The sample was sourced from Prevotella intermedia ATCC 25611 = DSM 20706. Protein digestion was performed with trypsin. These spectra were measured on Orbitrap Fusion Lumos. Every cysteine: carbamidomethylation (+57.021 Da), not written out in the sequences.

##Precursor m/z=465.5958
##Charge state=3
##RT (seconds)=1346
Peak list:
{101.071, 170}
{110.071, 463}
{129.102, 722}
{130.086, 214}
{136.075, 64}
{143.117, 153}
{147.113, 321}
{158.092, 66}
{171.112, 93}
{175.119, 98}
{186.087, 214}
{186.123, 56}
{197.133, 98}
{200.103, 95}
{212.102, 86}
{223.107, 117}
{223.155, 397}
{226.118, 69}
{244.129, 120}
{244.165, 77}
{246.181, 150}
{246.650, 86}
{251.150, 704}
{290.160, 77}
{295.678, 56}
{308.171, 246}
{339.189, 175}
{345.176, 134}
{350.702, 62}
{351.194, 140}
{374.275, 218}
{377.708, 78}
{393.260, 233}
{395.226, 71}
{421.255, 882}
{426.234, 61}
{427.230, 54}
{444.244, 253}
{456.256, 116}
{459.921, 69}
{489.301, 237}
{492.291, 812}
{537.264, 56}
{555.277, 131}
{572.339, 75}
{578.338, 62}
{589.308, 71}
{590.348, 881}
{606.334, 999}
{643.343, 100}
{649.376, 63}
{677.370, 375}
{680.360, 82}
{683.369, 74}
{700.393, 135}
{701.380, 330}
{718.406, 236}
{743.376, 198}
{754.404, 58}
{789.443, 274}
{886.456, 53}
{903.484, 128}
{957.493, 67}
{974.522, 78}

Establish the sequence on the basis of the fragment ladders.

At charge 3+, a precursor m/z of 465.5958 gives a neutral mass of 1393.766 Da.

y ladder, read from the C-terminal end, beginning with water plus a proton (19.018):
y1 147.113: +128.095 = K
y2 246.181: +99.068 = V
y3 374.275: +128.094 = K
y4 489.301: +115.026 = D
y5 590.348: +101.047 = T
y6 718.406: +128.058 = Q
y7 789.443: +71.037 = A
y8 903.484: +114.041 = N
y9 974.522: +71.038 = A
MH+ exceeds the last y ion by 420.25, corresponding to residues left unassigned

Starting from a proton (1.007), the b series reads from the N-terminus:
b2 251.150: +250.143 = maybe H + L/I; order not shown
b3 308.171: +57.021 = G
b4 421.255: +113.084 = L/I
b5 492.291: +71.036 = A
b6 606.334: +114.043 = N
b7 677.370: +71.036 = A

Reading, N- to C-terminus: <gap 250.143>GLANAQTDKVK (unresolved stretches are given as masses). L is written for L/I.

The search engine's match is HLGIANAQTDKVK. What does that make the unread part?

250.143 = HL (calculated 250.143)
Its calculated mass is 1393.768 Da, and the precursor gives 1393.766.

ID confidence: confident
Labelled peaks: 606.334 [b6], 421.255 [b4], 590.348 [y5], 492.291 [b5], 129.102 [y1-H2O], 251.150 [b2], 110.071 [imm. H], 223.155 [a2], 677.370 [b7], 701.380 [y6-NH3], 147.113 [y1], 789.443 [y7], 444.244 [internal TDKV], 308.171 [b3], 489.301 [y4], 718.406 [y6], 393.260 [a4], 374.275 [y3], 186.087 [internal AN], 130.086 [y1-NH3], 339.189 [b7^2], 101.071 [imm. Q], 143.117 [internal LG-CO], 246.181 [y2], 351.194 [y6-NH3^2], 700.393 [y6-H2O], 345.176 [internal TDK], 903.484 [y8], 244.129 [internal DK], 200.103 [internal AQ], 171.112 [internal LG], 246.650 [b5^2], 974.522 [y9], 290.160 [b3-H2O], 572.339 [y5-H2O], 589.308 [b6-NH3], 395.226 [y7^2], 459.921 [parent-NH3^3], 957.493 [y9-NH3], 158.092 [internal AN-CO], 649.376 [a7], 578.338 [a6], 350.702 [y6-H2O^2], 295.678 [y5^2], 886.456 [y8-NH3]